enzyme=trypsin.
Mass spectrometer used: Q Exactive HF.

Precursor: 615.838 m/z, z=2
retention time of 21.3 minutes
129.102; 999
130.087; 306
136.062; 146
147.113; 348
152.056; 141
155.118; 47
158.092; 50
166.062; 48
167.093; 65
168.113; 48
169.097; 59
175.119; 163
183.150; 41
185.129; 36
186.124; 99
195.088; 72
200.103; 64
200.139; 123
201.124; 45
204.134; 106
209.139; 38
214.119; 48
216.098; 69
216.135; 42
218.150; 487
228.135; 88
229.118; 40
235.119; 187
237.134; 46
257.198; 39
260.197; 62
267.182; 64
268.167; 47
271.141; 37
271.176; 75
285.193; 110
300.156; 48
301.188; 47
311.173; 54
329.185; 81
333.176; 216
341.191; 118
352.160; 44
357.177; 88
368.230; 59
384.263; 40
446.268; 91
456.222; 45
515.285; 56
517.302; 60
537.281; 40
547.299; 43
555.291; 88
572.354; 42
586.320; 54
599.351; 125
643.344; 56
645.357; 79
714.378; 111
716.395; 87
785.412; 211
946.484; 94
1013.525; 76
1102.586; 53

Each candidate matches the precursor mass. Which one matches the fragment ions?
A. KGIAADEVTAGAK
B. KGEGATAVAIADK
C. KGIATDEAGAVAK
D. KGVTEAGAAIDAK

Choice D, KGVTEAGAAIDAK.

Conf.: 99%
Identified fragments:
m/z 129.102: y1-H2O
m/z 130.087: y1-NH3
m/z 147.113: y1
m/z 168.113: b2-H2O
m/z 169.097: b2-NH3
m/z 185.129: internal AI
m/z 186.124: b2
m/z 200.103: internal AGA
m/z 200.139: y2-H2O
m/z 201.124: y2-NH3
m/z 218.150: y2
m/z 229.118: internal ID
m/z 257.198: a3
m/z 267.182: b3-H2O
m/z 268.167: b3-NH3
m/z 271.141: internal AGAA
m/z 285.193: b3
m/z 300.156: internal AID
m/z 333.176: y3
m/z 368.230: b4-H2O
m/z 446.268: y4
m/z 515.285: b5
m/z 517.302: y5
m/z 586.320: b6
m/z 643.344: b7
m/z 645.357: y7
m/z 714.378: b8
m/z 716.395: y8
m/z 785.412: b9
m/z 946.484: y10
m/z 1013.525: b11
m/z 1102.586: y12